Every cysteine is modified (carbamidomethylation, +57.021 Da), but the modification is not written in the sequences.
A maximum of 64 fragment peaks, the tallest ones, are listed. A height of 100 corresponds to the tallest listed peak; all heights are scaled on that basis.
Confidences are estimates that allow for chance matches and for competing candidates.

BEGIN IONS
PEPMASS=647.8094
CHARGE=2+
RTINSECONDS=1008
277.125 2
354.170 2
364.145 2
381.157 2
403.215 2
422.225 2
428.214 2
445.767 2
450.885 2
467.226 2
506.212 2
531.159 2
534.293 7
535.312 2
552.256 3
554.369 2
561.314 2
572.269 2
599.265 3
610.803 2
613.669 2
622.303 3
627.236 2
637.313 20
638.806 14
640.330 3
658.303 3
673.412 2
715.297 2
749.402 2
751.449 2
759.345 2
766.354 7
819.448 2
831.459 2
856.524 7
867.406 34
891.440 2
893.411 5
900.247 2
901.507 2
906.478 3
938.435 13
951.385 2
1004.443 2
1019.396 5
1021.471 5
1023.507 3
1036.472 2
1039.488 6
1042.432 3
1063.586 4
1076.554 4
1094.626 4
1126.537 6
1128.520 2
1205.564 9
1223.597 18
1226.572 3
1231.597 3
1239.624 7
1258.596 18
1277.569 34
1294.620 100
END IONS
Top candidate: APSTATEPMFSR (very high, 99%)
Calculated monoisotopic mass: 1293.6023 Da
Cleavages seen: 5 of 11
Residues whose order the peaks leave open: A1-S3, P8-R12
Annotated peaks:
b5 428.21
y5 637.31
precursor-H2O++ 638.81
b7 658.30
y6 766.35
y7 867.41
y8 938.44
y9-H2O 1021.47
y9 1039.49
y11-H2O 1205.56

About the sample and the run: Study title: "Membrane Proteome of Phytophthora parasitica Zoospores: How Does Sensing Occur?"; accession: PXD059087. Source organism: Phytophthora nicotianae. The proteins had been digested by trypsin. Data acquired on timsTOF Pro.